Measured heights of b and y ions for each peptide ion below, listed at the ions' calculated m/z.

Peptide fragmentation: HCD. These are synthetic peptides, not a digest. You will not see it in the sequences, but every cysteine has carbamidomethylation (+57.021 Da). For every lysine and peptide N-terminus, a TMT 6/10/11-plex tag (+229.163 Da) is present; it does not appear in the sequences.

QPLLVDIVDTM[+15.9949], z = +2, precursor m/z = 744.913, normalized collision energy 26
166.05 95 y1
267.10 100 y2
358.23 18 b1
382.13 80 y3
481.20 27 y4
568.37 20 b3
681.45 33 b4
780.52 45 b5
895.55 84 b6
1008.63 65 b7
1107.70 93 b8
1222.72 49 b9
1323.77 16 b10

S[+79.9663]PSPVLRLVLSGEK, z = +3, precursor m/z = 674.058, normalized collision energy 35
376.28 20 y1
397.17 54 b1
505.32 2 y2
523.78 6 b7^2
562.34 9 y3
565.86 3 y8^2
580.33 5 b8^2
581.25 2 b3
629.86 6 b9^2
649.37 17 y4
686.40 4 b10^2
720.46 18 y11^2
729.92 1 b11^2
762.46 13 y5
763.98 4 y12^2
777.37 5 b5
812.50 100 y13^2
822.95 1 b13^2
861.52 4 y6
890.46 2 b6
974.61 5 y7

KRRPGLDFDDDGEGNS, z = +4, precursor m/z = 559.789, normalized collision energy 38
106.05 19 y1
220.09 6 y2
294.22 4 b1^2
372.27 4 b2^2
427.94 84 b7^3
450.32 11 b3^2
476.97 7 b8^3
515.31 78 b9^3
553.65 91 b10^3
591.99 100 b11^3
611.00 71 b12^3
641.41 23 b7^2
654.01 26 b13^3
673.02 32 b14^3
711.04 5 b15^3
772.46 7 b9^2
829.97 6 b10^2
887.49 7 b11^2
916.00 13 b12^2

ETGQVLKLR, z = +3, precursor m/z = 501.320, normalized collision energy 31
175.12 77 y1
288.20 46 y2
359.21 15 b1
517.28 15 b3
521.85 8 y7^2
572.37 38 y8^2
607.88 100 b7^2
645.34 54 b4
664.42 77 b8^2
744.41 38 b5
758.54 8 y4

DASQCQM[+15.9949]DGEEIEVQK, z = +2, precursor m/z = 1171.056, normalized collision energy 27
345.20 40 b1
376.28 46 y1
416.23 19 b2
503.27 13 b3
504.33 51 y2
603.40 43 y3
631.32 24 b4
732.45 33 y4
791.36 15 b5
845.53 23 y5
919.41 16 b6
974.57 15 y6
1066.45 10 b7
1160.64 100 y8
1181.48 62 b8
1275.66 11 y9
1367.54 8 b10
1422.70 5 y10
1496.58 6 b11
1609.67 5 b12
1710.79 3 y12
1738.71 5 b13
1838.85 4 y13

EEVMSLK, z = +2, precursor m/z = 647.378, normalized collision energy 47
359.21 52 b1
376.28 38 y1
488.26 100 b2
489.36 11 y2
576.39 14 y3
587.32 38 b3
707.43 8 y4
718.36 18 b4
805.40 8 b5
935.54 1 y6